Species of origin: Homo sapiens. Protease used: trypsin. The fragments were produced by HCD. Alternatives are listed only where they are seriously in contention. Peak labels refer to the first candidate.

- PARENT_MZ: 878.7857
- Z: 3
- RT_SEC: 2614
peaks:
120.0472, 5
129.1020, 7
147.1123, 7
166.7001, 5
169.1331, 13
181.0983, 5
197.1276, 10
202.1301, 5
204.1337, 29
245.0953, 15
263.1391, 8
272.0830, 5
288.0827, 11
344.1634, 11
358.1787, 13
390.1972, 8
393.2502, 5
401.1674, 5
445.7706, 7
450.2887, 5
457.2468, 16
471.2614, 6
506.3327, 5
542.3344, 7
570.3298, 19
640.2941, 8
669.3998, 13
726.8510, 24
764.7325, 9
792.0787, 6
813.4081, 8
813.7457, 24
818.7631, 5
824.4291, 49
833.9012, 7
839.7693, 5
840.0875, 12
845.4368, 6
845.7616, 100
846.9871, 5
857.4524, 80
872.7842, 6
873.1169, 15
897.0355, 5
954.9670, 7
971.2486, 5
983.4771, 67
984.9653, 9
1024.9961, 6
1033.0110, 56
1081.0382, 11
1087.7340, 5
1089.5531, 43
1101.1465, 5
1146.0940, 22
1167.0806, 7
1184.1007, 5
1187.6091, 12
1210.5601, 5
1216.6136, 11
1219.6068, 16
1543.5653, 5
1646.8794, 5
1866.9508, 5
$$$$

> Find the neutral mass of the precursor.
2633.335 Da, i.e. (m/z − 1.00728) × 3.

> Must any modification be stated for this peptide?
Yes, the peptide is modified: oxidation on M3.

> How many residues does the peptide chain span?
It has 24 residues.

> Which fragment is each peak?
y1-18 (129.1020), y1 (147.1123), a2 (169.1331), b2 (197.1276), y2 (204.1337), int. PM(+15.99) (245.0953), b3 (344.1634), int. PM(+15.99)I (358.1787), y4 (390.1972), b4-64 (393.2502), b4 (457.2468), int. PM(+15.99)IL (471.2614), b5-64 (506.3327), a5 (542.3344), b5 (570.3298), y6 (640.2941), b6 (669.3998), y13(2+) (726.8510), y22(3+) (813.4081), y22(3+) M+1 (813.7457), y15(2+) (833.9012), y23(3+) (845.7616), precursor-64(3+) (857.4524), precursor-18(3+) (872.7842), precursor-17(3+) (873.1169), y17(2+) (954.9670), y18(2+) (983.4771), y19(2+) (1033.0110), y20-17(2+) (1081.0382), y20(2+) (1089.5531), y21(2+) (1146.0940), y22-64(2+) (1187.6091), y11 (1210.5601), y22(2+) (1219.6068)

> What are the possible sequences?
VPM(+15.99)ILVGNKVDLEGEREVSYGEGK (near certain)